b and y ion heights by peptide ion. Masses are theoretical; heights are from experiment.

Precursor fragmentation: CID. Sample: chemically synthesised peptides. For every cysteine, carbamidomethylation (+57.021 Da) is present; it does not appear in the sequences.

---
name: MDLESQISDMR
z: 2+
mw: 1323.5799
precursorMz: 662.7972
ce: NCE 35
mz: [1193.55, 1150.48, 1078.52, 1019.43, 965.44, 904.41, 836.39, 817.38, 749.36, 704.29, 621.30, 597.28, 576.23, 539.76, 508.22, 489.20, 483.22, 421.19, 418.70, 375.18, 360.16, 306.16, 247.07]
h: [60, 80, 200, 120, 380, 160, 1000, 460, 290, 220, 550, 90, 120, 280, 870, 310, 30, 290, 20, 20, 200, 210, 100]
annotation: ["y10", "b10", "y9", "b9", "y8", "b8", "y7", "b7", "y6", "b6", "y5", "y10^2", "b5", "y9^2", "y4", "b4", "y8^2", "y3", "y7^2", "y6^2", "b3", "y2", "b2"]

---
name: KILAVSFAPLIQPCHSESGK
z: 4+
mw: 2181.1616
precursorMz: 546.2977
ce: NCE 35
mz: [830.51, 829.40, 785.89, 759.48, 712.35, 679.36, 676.84, 628.31, 612.41, 571.77, 525.38, 524.26, 520.83, 515.22, 507.24, 475.24, 464.29, 451.56, 415.76, 380.24]
h: [120, 10, 20, 100, 70, 20, 1000, 30, 30, 40, 60, 50, 20, 20, 20, 100, 10, 650, 190, 30]
annotation: ["b8", "y15^2", "y14^2", "b7", "y13^2", "b19^3", "y12^2", "y11^2", "b6", "y10^2", "b5", "y14^3", "b10^2", "y9^2", "y5", "y13^3", "b9^2", "y12^3", "b8^2", "b7^2"]

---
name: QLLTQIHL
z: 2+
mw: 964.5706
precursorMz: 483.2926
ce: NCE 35
mz: [837.52, 834.48, 724.44, 697.42, 611.35, 584.34, 510.30, 456.28, 419.26, 417.75, 382.24, 362.72, 355.23, 306.18, 269.16, 242.15]
h: [12, 71, 459, 12, 1000, 24, 917, 47, 59, 165, 541, 424, 141, 71, 259, 141]
annotation: ["y7", "b7", "y6", "b6", "y5", "b5", "y4", "b4", "y7^2", "b7^2", "y3", "y6^2", "b3", "y5^2", "y2", "b2"]

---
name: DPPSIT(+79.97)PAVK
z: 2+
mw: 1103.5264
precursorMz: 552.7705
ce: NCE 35
mz: [958.43, 892.45, 859.36, 795.40, 708.37, 691.27, 595.29, 510.26, 495.26, 446.73, 414.27, 398.20, 397.17, 310.14, 246.18, 213.09]
h: [40, 780, 20, 170, 80, 20, 150, 70, 490, 1000, 190, 40, 100, 100, 20, 170]
annotation: ["b9", "y8", "b8", "y7", "y6", "b6", "y5", "b5", "y9^2", "y8^2", "y4", "y7^2", "b4", "b3", "y2", "b2"]

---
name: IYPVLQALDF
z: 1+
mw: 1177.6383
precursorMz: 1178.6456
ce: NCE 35
mz: [1065.56, 1013.57, 902.50, 898.54, 785.46, 714.42, 706.38, 593.29, 586.36, 473.28]
h: [50, 880, 1000, 860, 630, 300, 130, 120, 100, 50]
annotation: ["y9", "b9", "y8", "b8", "b7", "b6", "y6", "y5", "b5", "b4"]

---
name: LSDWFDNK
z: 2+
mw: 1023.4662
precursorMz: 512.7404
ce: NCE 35
mz: [911.39, 824.36, 764.33, 709.33, 649.30, 523.25, 502.23, 456.20, 412.68, 376.18, 355.17, 316.15, 261.16, 201.12, 147.11]
h: [320, 1000, 410, 270, 180, 380, 210, 260, 150, 190, 20, 130, 360, 260, 10]
annotation: ["y7", "y6", "b6", "y5", "b5", "y4", "b4", "y7^2", "y6^2", "y3", "y5^2", "b3", "y2", "b2", "y1"]

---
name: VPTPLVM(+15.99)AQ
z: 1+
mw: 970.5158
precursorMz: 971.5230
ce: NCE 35
mz: [872.45, 825.45, 775.40, 754.42, 674.35, 607.38, 577.30, 508.31, 464.22, 395.23, 365.15]
h: [120, 780, 200, 320, 1000, 330, 10, 210, 130, 20, 80]
annotation: ["y8", "b8", "y7", "b7", "y6", "b6", "y5", "b5", "y4", "b4", "y3"]